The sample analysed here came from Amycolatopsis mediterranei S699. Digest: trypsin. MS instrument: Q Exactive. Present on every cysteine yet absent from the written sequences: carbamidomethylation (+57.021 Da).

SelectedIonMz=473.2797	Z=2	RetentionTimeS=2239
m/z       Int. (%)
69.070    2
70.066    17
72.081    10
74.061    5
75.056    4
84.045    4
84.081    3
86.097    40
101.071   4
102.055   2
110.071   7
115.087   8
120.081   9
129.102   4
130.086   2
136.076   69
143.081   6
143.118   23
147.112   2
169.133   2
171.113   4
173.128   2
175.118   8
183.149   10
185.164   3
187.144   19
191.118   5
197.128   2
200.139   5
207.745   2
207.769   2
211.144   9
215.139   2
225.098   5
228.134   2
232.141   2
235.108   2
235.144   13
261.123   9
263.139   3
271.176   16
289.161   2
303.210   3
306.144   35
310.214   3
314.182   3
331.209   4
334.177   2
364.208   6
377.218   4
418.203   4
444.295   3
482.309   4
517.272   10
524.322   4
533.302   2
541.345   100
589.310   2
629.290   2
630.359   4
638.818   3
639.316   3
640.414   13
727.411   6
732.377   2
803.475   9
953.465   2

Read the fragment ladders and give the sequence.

The uncharged mass of the precursor at m/z 473.2797 (2+) is 944.545 Da.

y ions read from the C-terminal end; the starting point is water plus a proton (19.018):
y1 175.118: +156.100 = R
y2 232.141: +57.023 = G
y3 331.209: +99.068 = V
y4 444.295: +113.086 = L/I
y5 541.345: +97.050 = P
y6 640.414: +99.069 = V
y7 803.475: +163.061 = Y
Spacing between the final y ion and MH+: 142.08 = tentatively A + A

b series, N-terminal residue first, counted from a proton (1.007):
b2 143.081: +142.074 = tentatively A + A
b3 306.144: +163.063 = Y

What the steps support is (142.074 Da)YVPLVGR; they leave the rest open. L is written for L/I.

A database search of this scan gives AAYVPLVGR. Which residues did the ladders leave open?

AA weighs 142.074, for the gap of 142.074.
Its calculated mass is 944.544 Da, and the precursor gives 944.545.

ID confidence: 99%
Identified fragments:
70.066 P immonium
72.081 V immonium
86.097 L/I immonium
115.087 a2
136.076 Y immonium
143.081 b2
169.133 internal-VP-28
175.118 y1
183.149 internal-PL-28
197.128 internal-VP
211.144 internal-PL
232.141 y2
235.108 internal-AY
235.144 internal-YV-28
263.139 internal-YV
271.176 y5^2
306.144 b3
310.214 internal-VPL
314.182 y3-17
331.209 y3
334.177 internal-AYV
444.295 y4
524.322 y5-17
541.345 y5
640.414 y6
803.475 y7
Another precursor seems to contribute: AFPLVEGGR [z=2] - y3 289.161, y4 418.203, y5 517.272, y6 630.359, y7 727.411